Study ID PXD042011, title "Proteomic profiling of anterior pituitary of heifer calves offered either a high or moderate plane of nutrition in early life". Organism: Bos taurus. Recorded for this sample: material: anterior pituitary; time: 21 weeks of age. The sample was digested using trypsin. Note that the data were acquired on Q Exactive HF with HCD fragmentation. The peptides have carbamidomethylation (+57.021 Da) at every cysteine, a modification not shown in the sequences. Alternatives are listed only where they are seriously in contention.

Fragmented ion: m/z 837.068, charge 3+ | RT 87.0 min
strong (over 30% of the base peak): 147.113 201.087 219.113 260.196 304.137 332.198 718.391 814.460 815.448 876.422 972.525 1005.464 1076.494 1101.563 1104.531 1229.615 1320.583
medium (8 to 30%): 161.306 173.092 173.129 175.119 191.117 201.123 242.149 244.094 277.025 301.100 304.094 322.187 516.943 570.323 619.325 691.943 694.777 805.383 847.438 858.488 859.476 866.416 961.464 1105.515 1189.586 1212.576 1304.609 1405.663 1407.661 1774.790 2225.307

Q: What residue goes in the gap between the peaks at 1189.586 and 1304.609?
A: The separation is 115.023, consistent with aspartate (D) at residue mass 115.027.

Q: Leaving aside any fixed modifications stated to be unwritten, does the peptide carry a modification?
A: None to report.

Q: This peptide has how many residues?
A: Number of residues: 22.

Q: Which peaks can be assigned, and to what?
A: y1 at 147.11, a2 at 173.09, VT-CO internal at 173.13, b2 at 201.09, VT internal at 201.12, NE internal at 244.09, y2 at 260.20, y5 at 619.33, y6 at 718.39, b7 at 805.38, y7 at 847.44, b8 at 876.42, y8 at 961.46, b9 at 1005.46, y9 at 1076.49, b10 at 1104.53, y10 at 1189.59, y11 at 1304.61, y12 at 1405.66, b16-NH3 at 1774.79

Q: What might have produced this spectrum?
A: AEAERTFAEVTDLDNEVNNMLK (confidence 0.99)
Probable second peptide in the scan: FALLQEGTPGPLQFR, charge 2, m/z 837.45; its peaks: y1 at 175.12, b2 at 219.11, y2 at 322.19, b3 at 332.20, y7 at 814.46, y9 at 972.53, y10 at 1101.56